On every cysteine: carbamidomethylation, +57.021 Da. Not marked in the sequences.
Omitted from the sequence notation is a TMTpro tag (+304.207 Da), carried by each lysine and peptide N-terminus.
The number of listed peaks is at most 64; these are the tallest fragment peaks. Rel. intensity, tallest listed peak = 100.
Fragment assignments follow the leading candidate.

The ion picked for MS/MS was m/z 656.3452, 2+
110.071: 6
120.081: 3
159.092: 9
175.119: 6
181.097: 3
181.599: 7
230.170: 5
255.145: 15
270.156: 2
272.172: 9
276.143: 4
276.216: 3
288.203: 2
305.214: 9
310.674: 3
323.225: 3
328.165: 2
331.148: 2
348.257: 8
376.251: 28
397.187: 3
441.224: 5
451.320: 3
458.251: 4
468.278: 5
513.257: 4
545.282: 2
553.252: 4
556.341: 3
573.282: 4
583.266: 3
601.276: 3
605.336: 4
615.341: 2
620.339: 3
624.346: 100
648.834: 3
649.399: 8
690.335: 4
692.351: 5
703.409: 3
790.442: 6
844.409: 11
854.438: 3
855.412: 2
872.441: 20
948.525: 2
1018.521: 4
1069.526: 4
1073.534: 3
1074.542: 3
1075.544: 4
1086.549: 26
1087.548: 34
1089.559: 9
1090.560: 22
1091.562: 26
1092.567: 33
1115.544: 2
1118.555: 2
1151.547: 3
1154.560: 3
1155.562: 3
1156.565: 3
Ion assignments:
| m/z | ion |
|---|---|
| 120.081 | imm F |
| 159.092 | imm W |
| 175.119 | y1+ |
| 255.145 | y2-NH3+ |
| 272.172 | y2+ |
| 305.214 | cleaved tag |
| 348.257 | a1+ |
| 376.251 | b1+ |
| 441.224 | y3-NH3+ |
| 458.251 | y3+ |
| 545.282 | y4+ |
| 556.341 | b3-CH4SO+ |
| 620.339 | b3+ |
| 624.346 | precursor-CH4SO++ |
| 692.351 | y5+ |
| 703.409 | b4-CH4SO+ |
| 790.442 | b5-CH4SO+ |
| 854.438 | b5+ |
| 872.441 | y7-CH4SO+ |
ID: APM(+15.99)FSWPR
Estimated confidence: 0.99
Also possible: nothing close
Molecular formula: C55[13C]7H91N13[15N]2O14S
Backbone bonds with an ion: 6 of 7
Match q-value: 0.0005
From protein: Carbamoyl-phosphate synthase [ammonia], mitochondrial (Cps1, Q8C196)
Residues: 1310-1317
Species: Mus musculus
Residues whose order the peaks leave open: P2-M3

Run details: The sample was obtained from Mus musculus. Experimental condition: material: liver; mixed channels: liver from 8 mouse strains (129S1/SvImJ, A/J, C57BL/6J, CAST/EiJ, NOD/ShiLtJ, NZO/HlLtJ, PWK/PhJ, WSB/EiJ). The proteins had been digested by trypsin. The peptide ions were fragmented by HCD; the mass spectrometer was Orbitrap Eclipse.